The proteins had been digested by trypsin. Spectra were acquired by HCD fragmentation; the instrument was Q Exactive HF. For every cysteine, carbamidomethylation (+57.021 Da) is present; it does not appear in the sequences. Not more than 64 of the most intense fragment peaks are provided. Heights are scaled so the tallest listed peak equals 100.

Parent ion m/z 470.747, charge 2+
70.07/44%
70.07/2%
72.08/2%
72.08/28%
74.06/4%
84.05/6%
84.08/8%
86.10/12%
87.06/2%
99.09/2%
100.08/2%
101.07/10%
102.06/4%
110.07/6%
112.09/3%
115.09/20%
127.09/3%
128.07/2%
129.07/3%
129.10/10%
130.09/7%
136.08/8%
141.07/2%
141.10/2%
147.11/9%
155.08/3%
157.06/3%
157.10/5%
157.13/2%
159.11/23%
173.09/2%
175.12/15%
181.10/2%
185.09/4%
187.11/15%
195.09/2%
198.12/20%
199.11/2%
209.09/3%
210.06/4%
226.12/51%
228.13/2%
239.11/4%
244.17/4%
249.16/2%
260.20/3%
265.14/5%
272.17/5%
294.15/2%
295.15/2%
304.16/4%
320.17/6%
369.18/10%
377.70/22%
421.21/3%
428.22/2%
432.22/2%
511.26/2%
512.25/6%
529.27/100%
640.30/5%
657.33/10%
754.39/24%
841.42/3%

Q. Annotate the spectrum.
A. 70.07 -> immonium P, 72.08 -> immonium V, 84.05 -> immonium E-H2O, 101.07 -> immonium Q, 102.06 -> immonium E, 112.09 -> immonium R-NH3, 157.10 -> internal SP-CO, 159.11 -> a2, 175.12 -> y1, 185.09 -> internal SP, 187.11 -> b2, 198.12 -> internal PQ-CO, 226.12 -> internal PQ, 265.14 -> y4^2, 304.16 -> y2, 320.17 -> y5-H2O^2, 369.18 -> y6-NH3^2, 377.70 -> y6^2, 421.21 -> y7^2, 432.22 -> y3, 511.26 -> y4-H2O, 512.25 -> y4-NH3, 529.27 -> y4, 640.30 -> y5-NH3, 657.33 -> y5, 754.39 -> y6, 841.42 -> y7

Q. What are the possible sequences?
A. VSPQPQER (high)

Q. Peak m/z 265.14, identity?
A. m/z 265.14: y4^2, the last 4 residues (PQER), charge 2+.